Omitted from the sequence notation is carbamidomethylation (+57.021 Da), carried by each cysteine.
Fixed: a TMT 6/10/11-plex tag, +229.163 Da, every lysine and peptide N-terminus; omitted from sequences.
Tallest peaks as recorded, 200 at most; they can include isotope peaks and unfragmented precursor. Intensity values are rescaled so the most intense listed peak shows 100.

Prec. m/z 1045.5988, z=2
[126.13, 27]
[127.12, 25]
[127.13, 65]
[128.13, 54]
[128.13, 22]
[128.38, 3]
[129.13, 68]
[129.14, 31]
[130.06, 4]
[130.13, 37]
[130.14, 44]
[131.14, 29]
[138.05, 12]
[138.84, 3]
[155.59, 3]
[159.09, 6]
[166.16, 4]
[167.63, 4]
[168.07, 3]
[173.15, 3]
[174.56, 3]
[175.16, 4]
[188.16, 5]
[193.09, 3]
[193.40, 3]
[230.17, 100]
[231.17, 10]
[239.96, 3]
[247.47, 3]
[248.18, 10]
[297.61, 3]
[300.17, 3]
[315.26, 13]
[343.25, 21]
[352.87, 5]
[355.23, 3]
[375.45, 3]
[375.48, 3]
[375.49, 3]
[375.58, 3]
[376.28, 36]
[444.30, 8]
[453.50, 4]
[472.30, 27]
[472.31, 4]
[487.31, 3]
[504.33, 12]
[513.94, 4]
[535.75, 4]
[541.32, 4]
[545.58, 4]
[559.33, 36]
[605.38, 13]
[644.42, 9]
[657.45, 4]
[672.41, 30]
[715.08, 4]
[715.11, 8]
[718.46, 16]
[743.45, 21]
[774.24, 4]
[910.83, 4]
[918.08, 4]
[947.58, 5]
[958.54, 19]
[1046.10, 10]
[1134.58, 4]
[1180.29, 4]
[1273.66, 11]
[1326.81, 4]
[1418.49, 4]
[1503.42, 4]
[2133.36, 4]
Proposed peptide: LESLASQWEVLTQK, 0.99
PTMs: only the fixed ones
Molecular formula: C89[13C]8H158N20[15N]2O28
Cleavages seen: 11 of 13
Precursor neutral mass: 2089.183 Da
Order not fixed by the main ion series: S6-Q7, W8-E9
Fragment ions:
mz,ion
126.13,tag reporter
127.12,tag reporter
127.13,tag reporter
128.13,tag reporter
128.13,tag reporter
129.13,tag reporter
129.14,tag reporter
130.13,tag reporter
130.14,tag reporter
131.14,tag reporter
159.09,W immonium
230.17,intact tag
231.17,intact tag isotope
315.26,a1
343.25,b1
376.28,y1
444.30,a2
472.30,b2
487.31,y2-NH3
504.33,y2
541.32,b3-H2O
559.33,b3
605.38,y3
644.42,a4
672.41,b4
718.46,y4
743.45,b5
958.54,b7
1273.66,b9

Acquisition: The digestion used trypsin. The data come from Q Exactive HF. Multiply charged fragments may be listed at their singly charged m/z, since the data were charge-deconvoluted.